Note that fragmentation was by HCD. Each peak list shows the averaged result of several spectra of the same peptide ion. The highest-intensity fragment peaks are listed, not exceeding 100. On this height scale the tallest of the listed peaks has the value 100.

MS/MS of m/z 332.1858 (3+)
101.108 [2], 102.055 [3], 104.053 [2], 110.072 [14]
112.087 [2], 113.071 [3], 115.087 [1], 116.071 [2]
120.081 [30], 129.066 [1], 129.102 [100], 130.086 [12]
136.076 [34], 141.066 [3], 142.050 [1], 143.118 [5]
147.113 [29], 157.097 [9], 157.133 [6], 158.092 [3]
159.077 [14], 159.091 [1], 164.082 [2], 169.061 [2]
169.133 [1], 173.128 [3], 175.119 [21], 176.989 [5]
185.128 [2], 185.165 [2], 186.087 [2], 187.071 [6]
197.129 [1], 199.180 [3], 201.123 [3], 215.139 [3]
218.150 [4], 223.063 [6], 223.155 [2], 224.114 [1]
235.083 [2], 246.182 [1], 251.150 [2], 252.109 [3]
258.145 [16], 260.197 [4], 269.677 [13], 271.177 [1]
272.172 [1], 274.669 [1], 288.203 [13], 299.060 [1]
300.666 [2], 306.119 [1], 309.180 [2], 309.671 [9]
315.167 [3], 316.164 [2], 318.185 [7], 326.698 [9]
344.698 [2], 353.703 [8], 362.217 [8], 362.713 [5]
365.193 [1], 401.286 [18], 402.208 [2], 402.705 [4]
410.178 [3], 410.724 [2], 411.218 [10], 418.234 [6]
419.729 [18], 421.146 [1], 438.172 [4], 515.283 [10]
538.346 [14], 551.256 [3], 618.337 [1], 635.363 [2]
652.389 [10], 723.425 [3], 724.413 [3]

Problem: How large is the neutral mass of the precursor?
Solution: The calculation (m/z − 1.00728) × 3 returns 993.536 Da.

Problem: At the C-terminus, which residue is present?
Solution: R, that is, arginine.

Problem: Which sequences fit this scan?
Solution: GVN(+0.98)ANHIIR 99%

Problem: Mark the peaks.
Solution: y1 = 175.119, y2 = 288.203, y3 = 401.286, y4 = 538.346, y4^2 = 269.677, y5 = 652.389, y5^2 = 326.698, y6 = 723.425, y6^2 = 362.217, y7^2 = 419.729, b2 = 157.097, b8^2 = 410.724, y1-NH3 = 158.092, y2-NH3 = 271.177, y5-NH3 = 635.363, y5-NH3^2 = 318.185, y6-NH3^2 = 353.703, y7-NH3^2 = 411.218, b8-NH3^2 = 402.208, a2 = 129.102, N(+0.98)A-CO internal = 159.077, AN internal = 186.087, N(+0.98)A internal = 187.071, HI-CO internal = 223.155, NH-CO internal = 224.114, HI internal = 251.150, NH internal = 252.109, NHI internal = 365.193, N(+0.98)ANH internal = 438.172, imm. H = 110.072, imm. R-NH3 = 112.087, y6^2 M+1 = 362.713

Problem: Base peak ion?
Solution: Peak m/z 129.102 -> a2: the first 2 residues (GV), charge 1+, minus CO.